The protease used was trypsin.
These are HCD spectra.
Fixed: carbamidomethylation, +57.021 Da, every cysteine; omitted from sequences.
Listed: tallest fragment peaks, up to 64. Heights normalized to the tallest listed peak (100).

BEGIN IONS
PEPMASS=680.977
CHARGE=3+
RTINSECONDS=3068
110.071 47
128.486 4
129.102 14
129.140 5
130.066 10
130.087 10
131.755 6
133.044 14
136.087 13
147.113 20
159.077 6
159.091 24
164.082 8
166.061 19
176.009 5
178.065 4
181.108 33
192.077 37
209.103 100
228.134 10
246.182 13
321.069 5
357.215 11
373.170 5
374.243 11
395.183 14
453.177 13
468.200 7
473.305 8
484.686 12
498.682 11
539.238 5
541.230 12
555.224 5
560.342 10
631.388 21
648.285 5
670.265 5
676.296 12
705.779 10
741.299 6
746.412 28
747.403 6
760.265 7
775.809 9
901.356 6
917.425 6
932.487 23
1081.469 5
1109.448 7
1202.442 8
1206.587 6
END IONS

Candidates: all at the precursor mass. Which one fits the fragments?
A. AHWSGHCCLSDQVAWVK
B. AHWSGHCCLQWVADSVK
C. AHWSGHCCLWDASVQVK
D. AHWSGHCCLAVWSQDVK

C = AHWSGHCCLWDASVQVK. b and y ions matched to peaks: 10 for A, 10 for B, 17 for C and 11 for D.

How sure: high
Fragment annotation:
imm(H) 110.07
y1-H2O 129.10
y1-NH3 130.09
imm(C(cam)) 133.04
y1 147.11
internal-AS 159.08
imm(W) 159.09
a2 181.11
b2 209.10
internal-VQ 228.13
y2 246.18
internal-CC 321.07
y3-NH3 357.22
internal-DASV 373.17
y3 374.24
b3 395.18
internal-HWSG 468.20
y4 473.31
b8^2 498.68
b5 539.24
b9^2 555.22
y5 560.34
y6 631.39
b6 676.30
b11^2 705.78
b12^2 741.30
y7 746.41
b13-H2O^2 775.81
y8 932.49
b9 1109.45